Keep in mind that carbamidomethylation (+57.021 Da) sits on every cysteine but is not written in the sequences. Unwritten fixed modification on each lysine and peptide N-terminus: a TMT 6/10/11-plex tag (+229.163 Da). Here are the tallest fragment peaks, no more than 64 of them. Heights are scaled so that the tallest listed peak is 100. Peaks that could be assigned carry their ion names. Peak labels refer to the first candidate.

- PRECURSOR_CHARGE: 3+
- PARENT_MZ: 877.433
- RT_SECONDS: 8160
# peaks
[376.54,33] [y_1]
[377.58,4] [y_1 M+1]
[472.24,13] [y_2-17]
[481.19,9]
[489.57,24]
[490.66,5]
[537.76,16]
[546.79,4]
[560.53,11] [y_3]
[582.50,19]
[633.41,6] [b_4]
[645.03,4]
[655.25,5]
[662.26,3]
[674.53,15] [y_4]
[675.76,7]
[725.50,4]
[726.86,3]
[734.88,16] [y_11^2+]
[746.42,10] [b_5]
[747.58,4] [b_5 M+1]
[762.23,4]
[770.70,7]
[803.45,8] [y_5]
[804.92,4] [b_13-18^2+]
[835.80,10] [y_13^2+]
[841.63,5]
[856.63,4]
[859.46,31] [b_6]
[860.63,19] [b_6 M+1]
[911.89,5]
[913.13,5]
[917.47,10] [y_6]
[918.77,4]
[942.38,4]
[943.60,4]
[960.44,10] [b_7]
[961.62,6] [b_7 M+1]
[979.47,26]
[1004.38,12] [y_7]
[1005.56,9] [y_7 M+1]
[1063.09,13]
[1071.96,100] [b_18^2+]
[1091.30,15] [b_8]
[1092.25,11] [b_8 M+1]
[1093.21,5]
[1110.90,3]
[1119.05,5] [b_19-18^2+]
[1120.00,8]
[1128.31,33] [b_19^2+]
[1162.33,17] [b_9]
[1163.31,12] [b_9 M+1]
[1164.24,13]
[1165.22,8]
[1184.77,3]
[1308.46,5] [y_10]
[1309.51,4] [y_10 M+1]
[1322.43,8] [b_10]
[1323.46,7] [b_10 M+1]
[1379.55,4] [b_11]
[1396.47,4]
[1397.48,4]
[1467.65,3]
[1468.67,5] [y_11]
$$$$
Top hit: GMSQLITMACGSCSNENALK (high)
Modifications: only the fixed ones
Formula: C101[13C]8H186N28[15N]2O36S4
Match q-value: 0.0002
From protein: 4-aminobutyrate aminotransferase, mitochondrial (ABAT, P80404)
Location: 154-173
Taxon: Homo sapiens
Order not shown by the fragments: G1-Q4, S12-C13

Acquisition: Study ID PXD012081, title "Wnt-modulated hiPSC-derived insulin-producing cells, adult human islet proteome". The origin of the sample is Homo sapiens. Sample conditions: run type: fraction series; material: hiPSC-derived pancreatic endocrine cells and adult pancreatic islets (mixed in TMT pool); extract: basic pH reversed-phase peptide fraction. The proteins had been digested by trypsin. The instrument was Orbitrap Fusion, and the fragmentation method was CID. MS2 resolution: low (0.5 m/z tolerance).